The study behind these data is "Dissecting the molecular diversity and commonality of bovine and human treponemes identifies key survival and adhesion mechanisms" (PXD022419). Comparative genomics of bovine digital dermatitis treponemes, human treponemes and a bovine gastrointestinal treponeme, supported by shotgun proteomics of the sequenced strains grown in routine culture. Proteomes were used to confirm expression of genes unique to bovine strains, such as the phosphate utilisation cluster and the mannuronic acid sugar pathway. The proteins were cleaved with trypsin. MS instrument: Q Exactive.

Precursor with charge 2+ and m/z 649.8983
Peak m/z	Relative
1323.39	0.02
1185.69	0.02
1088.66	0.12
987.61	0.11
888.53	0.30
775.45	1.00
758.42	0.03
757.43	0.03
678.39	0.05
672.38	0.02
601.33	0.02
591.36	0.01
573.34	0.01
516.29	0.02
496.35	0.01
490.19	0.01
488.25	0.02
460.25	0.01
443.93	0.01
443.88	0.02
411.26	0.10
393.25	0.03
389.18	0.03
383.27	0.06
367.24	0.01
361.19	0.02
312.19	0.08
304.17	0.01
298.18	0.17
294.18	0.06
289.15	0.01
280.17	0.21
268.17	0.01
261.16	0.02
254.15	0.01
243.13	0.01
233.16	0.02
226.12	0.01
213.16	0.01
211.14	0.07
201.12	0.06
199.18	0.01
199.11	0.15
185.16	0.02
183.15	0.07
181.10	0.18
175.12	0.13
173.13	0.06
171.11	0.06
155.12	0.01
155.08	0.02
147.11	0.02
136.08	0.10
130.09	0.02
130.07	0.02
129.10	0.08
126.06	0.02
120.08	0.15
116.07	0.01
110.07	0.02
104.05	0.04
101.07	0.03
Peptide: IPTVLPSGFVIR [99%]
Elemental formula: C62H103N15O15; Calculated monoisotopic mass: 1297.7758 Da; Intensity explained: 84%; Bond coverage: 8 of 11; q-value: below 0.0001; Protein match: Uncharacterized protein (HMPREF9195_00509, A0AA87TFR4); Location: 12-23; Stretches of unproven order: G8-I11
Peak annotations:
175.12 y1
591.36 y5
678.39 y6
775.45 y7
888.53 y8
987.61 y9
1088.66 y10
1185.69 y11
211.14 b2
312.19 b3
411.26 b4
757.43 y7-H2O
758.42 y7-NH3
294.18 b3-H2O
393.25 b4-H2O
183.15 a2
383.27 a4
171.11 PT-CO internal
173.13 TV-CO internal
181.10 PT-H2O internal
185.16 VL-CO internal
199.11 PT internal
201.12 TV internal
213.16 VL internal
280.17 PTV-H2O internal
298.18 PTV internal
304.17 GFV internal
389.18 PSGF internal
488.25 PSGFV internal
601.33 PSGFVI internal
120.08 immonium F